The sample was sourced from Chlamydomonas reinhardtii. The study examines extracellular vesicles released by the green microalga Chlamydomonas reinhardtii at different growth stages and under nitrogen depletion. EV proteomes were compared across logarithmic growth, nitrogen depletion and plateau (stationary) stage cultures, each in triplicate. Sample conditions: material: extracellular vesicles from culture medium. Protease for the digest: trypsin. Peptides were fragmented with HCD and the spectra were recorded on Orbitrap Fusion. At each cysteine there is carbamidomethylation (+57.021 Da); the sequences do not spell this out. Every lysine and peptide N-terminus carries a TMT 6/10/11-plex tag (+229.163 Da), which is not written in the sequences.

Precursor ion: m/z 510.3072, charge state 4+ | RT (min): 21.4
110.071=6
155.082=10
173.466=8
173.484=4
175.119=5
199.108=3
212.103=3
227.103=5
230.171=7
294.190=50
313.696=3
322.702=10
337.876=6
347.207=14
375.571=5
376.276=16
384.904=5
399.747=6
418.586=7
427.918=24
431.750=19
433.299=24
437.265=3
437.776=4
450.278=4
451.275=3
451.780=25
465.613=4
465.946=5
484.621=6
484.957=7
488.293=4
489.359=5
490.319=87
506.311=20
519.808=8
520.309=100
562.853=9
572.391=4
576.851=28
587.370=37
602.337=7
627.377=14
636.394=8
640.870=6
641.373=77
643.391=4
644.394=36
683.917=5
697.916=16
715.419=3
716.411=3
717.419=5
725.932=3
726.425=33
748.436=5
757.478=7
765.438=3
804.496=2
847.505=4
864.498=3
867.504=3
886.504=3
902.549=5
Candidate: KWEHLELGPGGK
Certainty: confident, 99%
Mods: only the fixed ones | Formula: C86[13C]12H155N20[15N]3O23 | Calculated mass: 2037.1980 Da | Bond coverage: 9 of 11 | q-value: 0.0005 | From protein: KOW domain-containing protein (CHLRE_16g652550v5, A8J9D9) | Location: 51-62 | Protein's organism: Chlamydomonas reinhardtii | Observed mass: 2037.200 Da
Marked peaks:
110.071=6 immonium H
155.082=10 int GP
173.466=8 n/a
173.484=4 n/a
175.119=5 n/a
199.108=3 n/a
212.103=3 int GPG
227.103=5 n/a
230.171=7 intact tag
294.190=50 y4++
313.696=3 n/a
322.702=10 y5++
337.876=6 n/a
347.207=14 b4+++
375.571=5 n/a
376.276=16 y1
384.904=5 b5+++
399.747=6 n/a
418.586=7 n/a
427.918=24 b6+++
431.750=19 n/a
433.299=24 y2
437.265=3 n/a
437.776=4 n/a
450.278=4 n/a
451.275=3 n/a
451.780=25 b3++
465.613=4 b7+++
465.946=5 b7+++ isotope
484.621=6 b8+++
484.957=7 b8+++ isotope
488.293=4 n/a
489.359=5 n/a
490.319=87 y3
506.311=20 n/a
519.808=8 n/a
520.309=100 b4++
562.853=9 n/a
572.391=4 n/a
576.851=28 b5++
587.370=37 y4
602.337=7 n/a
627.377=14 n/a
636.394=8 n/a
640.870=6 n/a
641.373=77 b6++
643.391=4 n/a
644.394=36 y5
683.917=5 n/a
697.916=16 b7++
715.419=3 n/a
716.411=3 n/a
717.419=5 b8-H2O++
725.932=3 n/a
726.425=33 b8++
748.436=5 n/a
757.478=7 y6
765.438=3 n/a
804.496=2 n/a
847.505=4 n/a
864.498=3 n/a
867.504=3 n/a
886.504=3 n/a
902.549=5 b3